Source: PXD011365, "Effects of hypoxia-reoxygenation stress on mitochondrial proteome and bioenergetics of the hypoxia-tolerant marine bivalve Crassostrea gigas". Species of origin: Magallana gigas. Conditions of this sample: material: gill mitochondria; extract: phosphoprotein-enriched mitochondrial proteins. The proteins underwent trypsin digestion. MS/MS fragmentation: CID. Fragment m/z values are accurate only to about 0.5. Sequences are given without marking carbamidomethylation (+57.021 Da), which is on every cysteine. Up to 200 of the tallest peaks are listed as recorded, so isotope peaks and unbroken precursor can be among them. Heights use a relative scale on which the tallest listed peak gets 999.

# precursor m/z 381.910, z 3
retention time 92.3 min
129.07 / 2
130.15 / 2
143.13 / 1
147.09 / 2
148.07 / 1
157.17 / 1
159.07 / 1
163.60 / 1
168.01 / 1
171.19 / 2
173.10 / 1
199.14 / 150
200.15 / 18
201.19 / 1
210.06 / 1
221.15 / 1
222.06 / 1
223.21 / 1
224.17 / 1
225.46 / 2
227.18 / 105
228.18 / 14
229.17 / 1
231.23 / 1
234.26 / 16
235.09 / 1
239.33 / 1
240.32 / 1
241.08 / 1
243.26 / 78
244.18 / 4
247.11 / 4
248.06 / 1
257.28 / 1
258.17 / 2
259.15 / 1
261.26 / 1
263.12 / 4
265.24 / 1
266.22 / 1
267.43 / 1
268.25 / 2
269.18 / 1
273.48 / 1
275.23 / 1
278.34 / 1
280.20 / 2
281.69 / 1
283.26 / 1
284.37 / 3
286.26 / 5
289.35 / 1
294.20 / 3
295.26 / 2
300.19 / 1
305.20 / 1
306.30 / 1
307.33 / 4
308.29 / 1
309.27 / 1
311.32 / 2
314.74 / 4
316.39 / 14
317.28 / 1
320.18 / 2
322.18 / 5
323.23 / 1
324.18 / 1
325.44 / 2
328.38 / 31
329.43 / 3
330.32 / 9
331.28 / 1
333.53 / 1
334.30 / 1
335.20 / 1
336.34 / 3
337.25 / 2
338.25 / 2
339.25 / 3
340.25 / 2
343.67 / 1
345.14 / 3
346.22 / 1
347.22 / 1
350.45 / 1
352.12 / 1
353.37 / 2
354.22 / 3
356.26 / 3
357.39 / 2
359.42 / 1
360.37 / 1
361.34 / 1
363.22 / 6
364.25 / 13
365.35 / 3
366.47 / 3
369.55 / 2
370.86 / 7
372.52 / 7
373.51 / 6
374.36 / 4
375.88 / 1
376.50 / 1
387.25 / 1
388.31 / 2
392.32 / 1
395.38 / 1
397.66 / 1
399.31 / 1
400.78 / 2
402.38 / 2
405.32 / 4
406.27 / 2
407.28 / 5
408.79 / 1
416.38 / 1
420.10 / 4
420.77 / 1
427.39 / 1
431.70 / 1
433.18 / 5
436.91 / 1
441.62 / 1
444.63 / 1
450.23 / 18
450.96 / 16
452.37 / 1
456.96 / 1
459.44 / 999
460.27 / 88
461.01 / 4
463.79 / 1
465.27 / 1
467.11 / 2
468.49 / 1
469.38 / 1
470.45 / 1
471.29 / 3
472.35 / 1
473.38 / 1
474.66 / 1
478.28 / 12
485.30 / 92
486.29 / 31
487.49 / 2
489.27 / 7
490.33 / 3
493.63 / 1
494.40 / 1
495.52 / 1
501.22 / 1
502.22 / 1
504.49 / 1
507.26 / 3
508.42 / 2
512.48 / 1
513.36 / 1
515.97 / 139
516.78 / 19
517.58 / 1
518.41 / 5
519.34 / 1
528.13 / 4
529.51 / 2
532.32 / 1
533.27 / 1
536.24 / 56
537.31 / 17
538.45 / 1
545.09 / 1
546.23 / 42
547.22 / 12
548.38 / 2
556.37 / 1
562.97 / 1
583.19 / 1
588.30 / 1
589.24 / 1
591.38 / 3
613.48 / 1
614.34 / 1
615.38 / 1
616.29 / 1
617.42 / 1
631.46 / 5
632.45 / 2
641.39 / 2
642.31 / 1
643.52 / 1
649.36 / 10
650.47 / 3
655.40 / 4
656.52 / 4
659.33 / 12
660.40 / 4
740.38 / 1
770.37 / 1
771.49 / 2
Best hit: LLFDGIPLKK
How sure: 99%
Formula: C56H94N12O13; Monoisotopic mass: 1142.7063 Da; Explained intensity: 72%; Backbone bonds with an ion: 5 of 9; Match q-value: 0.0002; Precursor neutral mass: 1142.708 Da; Order taken from the database: F3-D4, P7-K10
What each peak is: 485.30 = y4; 243.26 = y4++; 328.38 = y6++; 459.44 = y8++; 515.97 = y9++; 227.18 = b2; 546.23 = b5; 199.14 = a2; 486.29 = y4 isotope; 547.22 = b5 isotope